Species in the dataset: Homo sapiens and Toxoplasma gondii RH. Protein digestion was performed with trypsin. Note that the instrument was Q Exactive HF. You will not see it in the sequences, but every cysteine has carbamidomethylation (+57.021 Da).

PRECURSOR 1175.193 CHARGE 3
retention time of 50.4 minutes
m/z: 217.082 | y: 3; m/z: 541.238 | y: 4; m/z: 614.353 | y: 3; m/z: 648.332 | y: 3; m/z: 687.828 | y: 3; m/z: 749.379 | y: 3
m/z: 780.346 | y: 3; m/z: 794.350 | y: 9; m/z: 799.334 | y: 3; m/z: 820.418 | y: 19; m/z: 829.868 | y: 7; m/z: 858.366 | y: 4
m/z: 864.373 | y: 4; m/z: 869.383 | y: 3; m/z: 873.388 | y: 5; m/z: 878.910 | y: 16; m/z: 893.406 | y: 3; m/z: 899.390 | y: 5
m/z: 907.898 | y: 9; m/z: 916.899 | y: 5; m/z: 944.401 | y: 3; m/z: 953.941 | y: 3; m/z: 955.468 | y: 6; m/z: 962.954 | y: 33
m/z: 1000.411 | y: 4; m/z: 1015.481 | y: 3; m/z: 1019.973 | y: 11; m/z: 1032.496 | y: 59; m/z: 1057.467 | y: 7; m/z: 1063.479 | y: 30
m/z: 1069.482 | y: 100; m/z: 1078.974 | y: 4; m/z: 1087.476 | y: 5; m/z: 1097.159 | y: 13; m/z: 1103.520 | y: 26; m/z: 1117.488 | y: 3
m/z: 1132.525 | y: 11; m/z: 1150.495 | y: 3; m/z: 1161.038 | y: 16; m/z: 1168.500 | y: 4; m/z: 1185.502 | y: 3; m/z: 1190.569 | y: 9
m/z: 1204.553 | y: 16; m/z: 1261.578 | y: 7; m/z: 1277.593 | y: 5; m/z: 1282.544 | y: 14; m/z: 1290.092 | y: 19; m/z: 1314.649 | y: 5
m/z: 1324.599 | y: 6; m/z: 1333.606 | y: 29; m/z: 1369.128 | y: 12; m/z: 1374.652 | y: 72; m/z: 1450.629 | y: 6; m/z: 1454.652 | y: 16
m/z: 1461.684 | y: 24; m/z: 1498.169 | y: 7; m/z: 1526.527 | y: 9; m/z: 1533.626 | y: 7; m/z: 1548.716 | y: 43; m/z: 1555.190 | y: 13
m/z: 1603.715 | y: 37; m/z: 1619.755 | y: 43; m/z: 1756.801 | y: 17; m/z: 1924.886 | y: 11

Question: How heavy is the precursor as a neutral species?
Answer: With 1.00728 as the proton mass, (m/z − 1.00728) × 3 = 3522.557 Da.

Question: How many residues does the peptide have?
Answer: Its length is 39 residues.

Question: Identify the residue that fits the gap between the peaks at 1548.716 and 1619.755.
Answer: With a residue mass of 71.037, alanine (A) matches the gap of 71.039.

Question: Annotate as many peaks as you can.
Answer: 648.332: y6 | 749.379: y7 +T | 820.418: y8 +A | 1032.496: y10 +PD | 1103.520: y11 +A | 1190.569: y12 +S | 1277.593: y13 +S | 1374.652: y14 +P | 687.828: y14++ | 1461.684: y15 +S | 1548.716: y16 +S | 1619.755: y17 +A | 1756.801: y18 +H | 878.910: y18++ | 1924.886: y20 +PA | 962.954: y20++ | 1019.973: y21++ +N | 1132.525: y24++ +GPA | 1161.038: y25++ +G | 1204.553: y26++ +S | 1261.578: y27++ +N | 1290.092: y28++ +G | 1333.606: y29++ +S | 1369.128: y30++ +A | 1454.652: y32++ +GN | 1498.169: y33++ +S | 1555.190: y35++ +GG | 1603.715: y36++ +P | 1069.482: y36+++ | 217.082: b2 +SE | 858.366: b10 | 1015.481: y10-NH3 | 953.941: y20-H2O++ | 1324.599: y29-H2O++ | 944.401: b22-NH3++

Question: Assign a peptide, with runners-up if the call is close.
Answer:
  SETPGGSGNASGNSGGPANPAHASSPSSAPDATSEGLSR (0.99)